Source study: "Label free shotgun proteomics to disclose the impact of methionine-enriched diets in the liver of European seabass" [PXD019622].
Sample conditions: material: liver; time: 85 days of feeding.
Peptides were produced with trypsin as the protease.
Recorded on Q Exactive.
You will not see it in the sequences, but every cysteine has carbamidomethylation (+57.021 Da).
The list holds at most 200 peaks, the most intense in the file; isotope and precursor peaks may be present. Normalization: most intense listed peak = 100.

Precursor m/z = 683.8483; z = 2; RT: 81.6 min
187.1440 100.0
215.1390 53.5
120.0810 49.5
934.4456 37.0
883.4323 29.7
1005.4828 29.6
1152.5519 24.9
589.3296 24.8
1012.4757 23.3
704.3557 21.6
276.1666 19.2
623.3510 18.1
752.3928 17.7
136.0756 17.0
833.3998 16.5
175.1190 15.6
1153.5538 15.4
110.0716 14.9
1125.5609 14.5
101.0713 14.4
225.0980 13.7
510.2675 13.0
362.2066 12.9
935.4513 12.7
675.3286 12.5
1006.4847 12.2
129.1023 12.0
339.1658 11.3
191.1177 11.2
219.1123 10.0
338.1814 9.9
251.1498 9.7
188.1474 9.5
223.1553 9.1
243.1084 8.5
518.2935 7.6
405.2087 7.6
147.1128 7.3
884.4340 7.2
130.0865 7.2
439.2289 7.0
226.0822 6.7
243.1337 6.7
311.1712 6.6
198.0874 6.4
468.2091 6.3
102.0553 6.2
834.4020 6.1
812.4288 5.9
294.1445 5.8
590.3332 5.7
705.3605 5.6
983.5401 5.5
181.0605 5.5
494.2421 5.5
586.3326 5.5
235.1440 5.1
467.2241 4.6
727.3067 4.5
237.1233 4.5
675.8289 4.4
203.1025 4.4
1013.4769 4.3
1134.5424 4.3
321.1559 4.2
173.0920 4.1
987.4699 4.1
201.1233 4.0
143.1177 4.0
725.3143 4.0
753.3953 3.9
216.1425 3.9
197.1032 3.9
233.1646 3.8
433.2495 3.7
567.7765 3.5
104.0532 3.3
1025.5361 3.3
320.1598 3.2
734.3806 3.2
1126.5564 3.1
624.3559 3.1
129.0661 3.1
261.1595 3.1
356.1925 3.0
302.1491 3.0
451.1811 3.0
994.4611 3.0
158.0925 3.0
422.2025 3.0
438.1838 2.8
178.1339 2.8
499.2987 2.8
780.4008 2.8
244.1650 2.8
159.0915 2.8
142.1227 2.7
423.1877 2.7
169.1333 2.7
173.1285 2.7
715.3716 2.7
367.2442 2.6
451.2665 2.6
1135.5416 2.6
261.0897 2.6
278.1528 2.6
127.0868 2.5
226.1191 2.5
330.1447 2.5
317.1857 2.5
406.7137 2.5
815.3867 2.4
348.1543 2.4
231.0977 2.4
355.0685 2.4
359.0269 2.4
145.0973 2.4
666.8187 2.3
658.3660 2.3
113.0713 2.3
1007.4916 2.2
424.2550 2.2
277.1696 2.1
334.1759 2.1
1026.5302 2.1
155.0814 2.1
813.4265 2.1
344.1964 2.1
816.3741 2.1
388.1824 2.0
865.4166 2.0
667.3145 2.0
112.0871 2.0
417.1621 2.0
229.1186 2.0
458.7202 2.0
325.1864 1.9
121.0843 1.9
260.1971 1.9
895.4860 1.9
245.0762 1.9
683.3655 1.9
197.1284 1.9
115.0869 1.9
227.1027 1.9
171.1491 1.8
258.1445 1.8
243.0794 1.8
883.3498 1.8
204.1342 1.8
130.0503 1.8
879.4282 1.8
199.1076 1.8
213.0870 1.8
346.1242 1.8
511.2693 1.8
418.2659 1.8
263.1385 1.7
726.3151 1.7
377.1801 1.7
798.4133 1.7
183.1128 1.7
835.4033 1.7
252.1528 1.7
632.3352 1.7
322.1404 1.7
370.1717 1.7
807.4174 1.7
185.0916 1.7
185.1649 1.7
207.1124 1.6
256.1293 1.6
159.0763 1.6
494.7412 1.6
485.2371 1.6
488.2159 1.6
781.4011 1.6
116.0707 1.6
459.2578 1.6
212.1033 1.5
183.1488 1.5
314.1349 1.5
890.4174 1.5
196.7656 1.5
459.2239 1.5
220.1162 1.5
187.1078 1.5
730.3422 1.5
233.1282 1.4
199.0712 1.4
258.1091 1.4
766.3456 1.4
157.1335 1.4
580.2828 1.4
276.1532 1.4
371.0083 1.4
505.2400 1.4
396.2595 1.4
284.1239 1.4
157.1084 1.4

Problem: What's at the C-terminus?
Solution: Arginine, symbol R.

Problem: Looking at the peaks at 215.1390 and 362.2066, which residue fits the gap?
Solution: Between the peaks lies a gap of 147.0676, matching phenylalanine (F), for which the residue mass is 147.0684.

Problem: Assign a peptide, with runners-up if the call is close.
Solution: {"TLFATEDALETR": 0.99}

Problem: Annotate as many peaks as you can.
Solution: 102.0553 E immonium, 112.0871 R-NH3 immonium, 120.0810 F immonium, 121.0843 F immonium isotope, 145.0973 internal AT-CO, 155.0814 internal AT-H2O, 157.1084 y1-H2O, 158.0925 y1-NH3, 173.0920 internal AT, 175.1190 y1, 187.1440 a2, 188.1474 a2 isotope, 191.1177 internal FA-CO, 197.1284 b2-H2O, 203.1025 internal TE-CO, 213.0870 internal TE-H2O, 215.1390 b2, 216.1425 b2 isotope, 219.1123 internal FA, 220.1162 internal FA isotope, 231.0977 internal TE, 233.1646 internal LF-CO, 243.1337 internal LE, 245.0762 internal ED, 261.1595 internal LF, 276.1666 y2, 277.1696 y2 isotope, 302.1491 internal FAT-H2O, 320.1598 internal FAT, 344.1964 b3-H2O, 346.1242 internal TED, 362.2066 b3, 388.1824 y3-NH3, 405.2087 y3, 417.1621 internal ATED, 458.7202 y8-H2O++, 459.2239 y8-H2O++ isotope, 494.2421 y9-H2O++, 494.7412 y9-H2O++ isotope, 518.2935 y4, 567.7765 y10-H2O++, 589.3296 y5, 590.3332 y5 isotope, 675.3286 precursor-NH3++, 675.8289 precursor-NH3++ isotope, 704.3557 y6, 705.3605 y6 isotope, 815.3867 y7-H2O, 816.3741 y7-NH3, 833.3998 y7, 834.4020 y7 isotope, 835.4033 y7 2nd isotope, 934.4456 y8, 935.4513 y8 isotope, 987.4699 y9-H2O, 1005.4828 y9, 1006.4847 y9 isotope, 1007.4916 y9 2nd isotope, 1134.5424 y10-H2O, 1135.5416 y10-H2O isotope, 1152.5519 y10, 1153.5538 y10 isotope

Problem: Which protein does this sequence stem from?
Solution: Myosin Ic, paralog b (LOC127361914, A0A8C4EQU7), residues 725 to 736.

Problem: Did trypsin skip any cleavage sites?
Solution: No missed sites.